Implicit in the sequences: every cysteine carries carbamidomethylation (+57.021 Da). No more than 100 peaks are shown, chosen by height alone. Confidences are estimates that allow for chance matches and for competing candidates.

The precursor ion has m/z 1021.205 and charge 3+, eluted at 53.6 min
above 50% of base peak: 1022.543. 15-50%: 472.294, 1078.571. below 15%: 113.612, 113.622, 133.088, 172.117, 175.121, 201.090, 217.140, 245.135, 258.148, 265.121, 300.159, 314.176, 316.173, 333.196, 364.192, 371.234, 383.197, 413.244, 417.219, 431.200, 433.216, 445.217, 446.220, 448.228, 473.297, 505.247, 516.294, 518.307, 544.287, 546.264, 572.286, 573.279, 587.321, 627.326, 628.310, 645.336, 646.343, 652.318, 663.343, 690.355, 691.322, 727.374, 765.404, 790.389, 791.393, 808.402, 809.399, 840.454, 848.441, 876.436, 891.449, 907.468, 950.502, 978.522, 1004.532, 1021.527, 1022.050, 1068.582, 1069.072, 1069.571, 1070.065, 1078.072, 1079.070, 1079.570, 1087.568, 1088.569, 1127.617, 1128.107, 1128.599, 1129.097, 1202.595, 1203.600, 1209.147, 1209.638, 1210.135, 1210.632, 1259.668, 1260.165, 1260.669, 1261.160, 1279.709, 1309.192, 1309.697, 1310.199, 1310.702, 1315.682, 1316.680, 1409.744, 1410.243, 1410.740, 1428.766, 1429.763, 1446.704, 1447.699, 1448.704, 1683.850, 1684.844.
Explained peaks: 175.121 = y1, 472.294 = y4, 587.321 = y5, 950.502 = y8, 1087.568 = y9, 1202.595 = y10, 1315.682 = y11, 1428.766 = y12, 1078.072 = y19++, 1209.147 = y21++, 1259.668 = y22++, 1309.192 = y23++, 245.135 = b2, 316.173 = b3, 445.217 = b4, 544.287 = b5, 645.336 = b6, 808.402 = b7, 907.468 = b8, 1004.532 = b9, 627.326 = b6-H2O, 790.389 = b7-H2O, 217.140 = a2, 417.219 = a4, 516.294 = a5, 300.159 = int AEV, 314.176 = int IAE, 364.192 = int VTY, 413.244 = int IAEV, 446.220 = b4 13C, 473.297 = y4 13C, 646.343 = b6 13C, 791.393 = b7-H2O 13C, 809.399 = b7 13C, 1078.571 = y19++ 13C, 1079.070 = y19++ 13C2, 1079.570 = y19++ 13C3, 1088.569 = y9 13C, 1203.600 = y10 13C, 1209.638 = y21++ 13C, 1210.135 = y21++ 13C2, 1210.632 = y21++ 13C3, 1260.165 = y22++ 13C, 1260.669 = y22++ 13C2, 1261.160 = y22++ 13C3, 1309.697 = y23++ 13C, 1310.199 = y23++ 13C2, 1310.702 = y23++ 13C3, 1316.680 = y11 13C, 1429.763 = y12 13C
Best hit: MIAEVTYVPTGEDKVILDHTYVDPSLR (very strong)
Molecular formula: C137H217N33O44S
Calculated mass: 3060.5478 Da
Share of listed intensity explained: 45%
Backbone bonds with an ion: 16 of 26
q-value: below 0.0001
Source protein: N-acetyltransferase (CKN69_00025, A0A2R7ZX64)
Species: Carnobacterium divergens
Precursor neutral mass: 3060.593 Da

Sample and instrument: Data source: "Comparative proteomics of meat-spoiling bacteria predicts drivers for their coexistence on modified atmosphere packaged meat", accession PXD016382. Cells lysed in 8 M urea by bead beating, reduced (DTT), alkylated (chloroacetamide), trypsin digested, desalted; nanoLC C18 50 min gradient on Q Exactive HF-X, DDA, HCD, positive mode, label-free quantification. Experimental condition: material: bacterial cells; medium: meat simulation medium; time: exponential growth phase. Proteins were subjected to digestion with trypsin. Fragmentation by HCD; spectra measured on Q Exactive HF-X.